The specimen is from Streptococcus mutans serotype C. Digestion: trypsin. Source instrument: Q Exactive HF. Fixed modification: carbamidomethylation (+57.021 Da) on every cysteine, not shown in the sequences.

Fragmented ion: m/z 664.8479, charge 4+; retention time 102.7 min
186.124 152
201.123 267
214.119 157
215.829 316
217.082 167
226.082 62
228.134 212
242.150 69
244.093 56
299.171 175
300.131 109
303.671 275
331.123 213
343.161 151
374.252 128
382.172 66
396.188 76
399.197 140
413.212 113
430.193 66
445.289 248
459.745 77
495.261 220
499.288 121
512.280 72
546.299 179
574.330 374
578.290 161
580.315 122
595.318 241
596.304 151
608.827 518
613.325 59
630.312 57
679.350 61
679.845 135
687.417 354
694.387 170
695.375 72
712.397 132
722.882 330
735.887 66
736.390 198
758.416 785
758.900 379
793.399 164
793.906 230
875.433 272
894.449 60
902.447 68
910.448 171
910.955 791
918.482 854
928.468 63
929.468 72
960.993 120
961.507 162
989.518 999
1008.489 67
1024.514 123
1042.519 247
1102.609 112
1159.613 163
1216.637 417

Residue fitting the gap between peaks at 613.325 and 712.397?
They sit 99.072 apart, and that matches valine (V) (residue mass 99.068).

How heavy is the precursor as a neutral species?
A neutral mass of 2655.362 Da follows from (m/z − 1.00728) × 4.

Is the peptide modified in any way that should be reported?
None.

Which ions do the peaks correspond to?
a2 186.124 | TV internal 201.123 | b2 214.119 | SE internal 217.082 | EN-H2O internal 226.082 | LGG internal 228.134 | QL internal 242.150 | EN internal 244.093 | GQL internal 299.171 | NGQ internal 300.131 | SEN internal 331.123 | ENV internal 343.161 | y3 374.252 | b4-NH3 382.172 | b4 399.197 | NGQL internal 413.212 | VSEN internal 430.193 | y4 445.289 | y8++ 459.745 | y9++ 495.261 | b5 512.280 | y5 574.330 | y11++ 580.315 | b6-H2O 595.318 | b6-NH3 596.304 | y12++ 608.827 | b6 613.325 | y6 687.417 | b7-H2O 694.387 | b7-NH3 695.375 | b7 712.397 | y14++ 722.882 | y15++ 758.416 | b9-H2O 910.448 | y8 918.482 | b9 928.468 | y18++ 929.468 | y9 989.518 | b10-H2O 1024.514 | b10 1042.519 | y10 1102.609 | y11 1159.613 | y12 1216.637

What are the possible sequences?
VNGQLTVSENVADLGGLACALEAAKR (0.99)